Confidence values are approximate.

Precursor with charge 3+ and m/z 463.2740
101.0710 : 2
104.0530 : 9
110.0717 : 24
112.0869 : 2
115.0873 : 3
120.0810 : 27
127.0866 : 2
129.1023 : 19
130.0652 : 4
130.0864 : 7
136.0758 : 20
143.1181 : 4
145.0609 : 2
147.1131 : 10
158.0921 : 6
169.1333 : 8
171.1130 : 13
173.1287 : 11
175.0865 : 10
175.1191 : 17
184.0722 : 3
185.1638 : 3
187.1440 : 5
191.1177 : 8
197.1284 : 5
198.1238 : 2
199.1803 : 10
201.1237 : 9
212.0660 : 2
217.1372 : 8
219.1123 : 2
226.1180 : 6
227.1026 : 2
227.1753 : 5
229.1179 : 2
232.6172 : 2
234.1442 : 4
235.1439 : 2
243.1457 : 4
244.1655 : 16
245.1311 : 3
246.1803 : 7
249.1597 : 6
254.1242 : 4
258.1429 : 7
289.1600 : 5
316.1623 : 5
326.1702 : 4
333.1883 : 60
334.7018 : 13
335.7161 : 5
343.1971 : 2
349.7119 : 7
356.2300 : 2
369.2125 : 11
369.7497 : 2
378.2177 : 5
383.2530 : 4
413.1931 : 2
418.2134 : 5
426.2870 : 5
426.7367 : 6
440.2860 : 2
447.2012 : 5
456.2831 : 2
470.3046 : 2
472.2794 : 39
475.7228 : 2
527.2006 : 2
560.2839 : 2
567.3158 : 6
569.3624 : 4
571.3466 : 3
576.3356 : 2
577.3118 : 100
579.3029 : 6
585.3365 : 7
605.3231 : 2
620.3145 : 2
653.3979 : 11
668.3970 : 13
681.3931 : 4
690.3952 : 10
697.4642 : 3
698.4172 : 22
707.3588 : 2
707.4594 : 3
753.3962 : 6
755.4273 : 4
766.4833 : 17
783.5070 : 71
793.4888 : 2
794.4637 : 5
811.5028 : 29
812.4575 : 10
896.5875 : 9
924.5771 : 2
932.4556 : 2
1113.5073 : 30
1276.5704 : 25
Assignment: NKKVDLIIMGTR, near certain, 98%
Modified residues: none
Calculated monoisotopic mass: 1386.8017 Da
Error: -1.1 ppm
Share of listed intensity explained: 43%
Backbone bonds with an ion: 8 of 11
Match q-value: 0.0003
Protein's organism: Nematostella vectensis
Assigned peaks:
175.1191 y1+
333.1883 y3+
232.6172 y4++
577.3118 y5+
289.1600 y5++
690.3952 y6+
243.1457 b2+
470.3046 b4+
585.3365 b5+
698.4172 b6+
349.7119 b6++
811.5028 b7+
924.5771 b8+
158.0921 y1-NH3+
316.1623 y3-NH3+
447.2012 y4-NH3+
560.2839 y5-NH3+
226.1180 b2-NH3+
567.3158 b5-H2O+
681.3931 b6-NH3+
793.4888 b7-H2O+
783.5070 a7+
896.5875 a8+
343.1971 internal KVD
456.2831 internal KVDL
104.0530 imm M
112.0869 imm R-NH3

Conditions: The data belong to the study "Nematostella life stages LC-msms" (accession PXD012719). Organism(s): Nematostella vectensis. Cleaved with trypsin. The instrument in this experiment was Q Exactive. Multiply charged fragments may be listed at their singly charged m/z, since the data were charge-deconvoluted.